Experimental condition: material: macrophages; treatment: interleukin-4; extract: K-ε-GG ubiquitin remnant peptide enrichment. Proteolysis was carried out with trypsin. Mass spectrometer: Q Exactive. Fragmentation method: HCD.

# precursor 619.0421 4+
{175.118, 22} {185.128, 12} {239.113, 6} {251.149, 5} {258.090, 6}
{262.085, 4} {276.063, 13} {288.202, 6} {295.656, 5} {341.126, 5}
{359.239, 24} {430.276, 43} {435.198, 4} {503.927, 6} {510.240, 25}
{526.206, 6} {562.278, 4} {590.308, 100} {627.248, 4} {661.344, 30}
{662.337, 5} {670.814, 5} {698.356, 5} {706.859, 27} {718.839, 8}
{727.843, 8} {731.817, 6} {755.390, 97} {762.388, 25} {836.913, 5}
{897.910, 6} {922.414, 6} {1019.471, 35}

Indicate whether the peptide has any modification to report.
Yes, report carbamidomethylation on C1, a diglycine remnant of ubiquitin on K6, carbamidomethylation on C13 and carbamidomethylation on C16.

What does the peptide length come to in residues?
A total of 20 residues.

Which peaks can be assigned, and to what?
[(175.118, "y1 +R"), (288.202, "y2 +I"), (359.239, "y3 +A"), (430.276, "y4 +A"), (590.308, "y5 +C[Carbamidomethyl]"), (295.656, "y5(2+)"), (661.344, "y6 +A"), (762.388, "y7 +T"), (922.414, "y8 +C[Carbamidomethyl]"), (1019.471, "y9 +P"), (510.240, "y9(2+)"), (276.063, "b2 +C[Carbamidomethyl]D"), (526.206, "b4 +IH"), (627.248, "b5 +T"), (435.198, "b6(2+) +K[GG]"), (727.843, "b11(2+)"), (670.814, "y12-H2O(2+)"), (718.839, "b11-H2O(2+)"), (897.910, "b14-H2O(2+)"), (185.128, "internal AI"), (239.113, "internal HT"), (251.149, "internal IH"), (258.090, "internal PC[Carbamidomethyl]"), (262.085, "internal C[Carbamidomethyl]T")]

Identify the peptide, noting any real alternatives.
C[Carbamidomethyl]DIHTK[GG]FVTHTPC[Carbamidomethyl]TAC[Carbamidomethyl]AAIR
Chance of being right: 0.99